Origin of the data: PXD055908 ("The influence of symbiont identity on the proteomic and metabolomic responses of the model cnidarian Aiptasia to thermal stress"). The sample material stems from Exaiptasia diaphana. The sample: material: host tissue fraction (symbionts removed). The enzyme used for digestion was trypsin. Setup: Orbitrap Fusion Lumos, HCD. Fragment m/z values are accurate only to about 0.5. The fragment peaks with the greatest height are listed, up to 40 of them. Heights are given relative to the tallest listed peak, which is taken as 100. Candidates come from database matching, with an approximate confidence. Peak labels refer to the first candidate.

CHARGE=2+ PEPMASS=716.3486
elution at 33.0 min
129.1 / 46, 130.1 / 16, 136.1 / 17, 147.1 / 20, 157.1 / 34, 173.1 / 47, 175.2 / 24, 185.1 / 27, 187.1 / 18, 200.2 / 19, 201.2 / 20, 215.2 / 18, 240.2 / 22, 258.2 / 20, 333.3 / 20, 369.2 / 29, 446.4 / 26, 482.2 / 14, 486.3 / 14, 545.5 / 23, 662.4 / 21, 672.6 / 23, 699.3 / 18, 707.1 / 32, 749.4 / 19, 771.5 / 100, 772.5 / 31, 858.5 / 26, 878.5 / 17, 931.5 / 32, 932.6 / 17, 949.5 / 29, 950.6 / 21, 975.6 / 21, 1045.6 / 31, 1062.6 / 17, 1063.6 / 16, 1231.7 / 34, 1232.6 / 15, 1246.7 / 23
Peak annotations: y1 +R at 175.2 | y3 +TG at 333.3 | y4 +L at 446.4 | y5 +V at 545.5 | y7 +PE at 771.5 | y8 +C(+57.02) at 931.5 | y9 +N at 1045.6 | y11 +GE at 1231.7 | b2 +SI at 201.2 | b3 +G at 258.2 | y1-H2O at 157.1 | y2-NH3 at 215.2 | b3-H2O at 240.2 | b4-H2O at 369.2 | a2 at 173.1 | precursor-H2O 2+ at 707.1 | y7 isotope at 772.5 | y8 isotope at 932.6 | y11 isotope at 1232.6
Top hit: SIGENC(+57.02)PEVLTGR
Est. probability: 99%
Not ruled out: none close
Formula: C58H98N18O22S
Theoretical neutral mass: 1430.6824 Da
Error: +0.2 ppm
Intensity explained: 56%
Bond coverage: 9 of 12
Protein match: FZ domain-containing protein (A0A913XT19)
Position in protein: 261-273
Residues the ladder does not order: S1-I2, P7-E8, T11-G12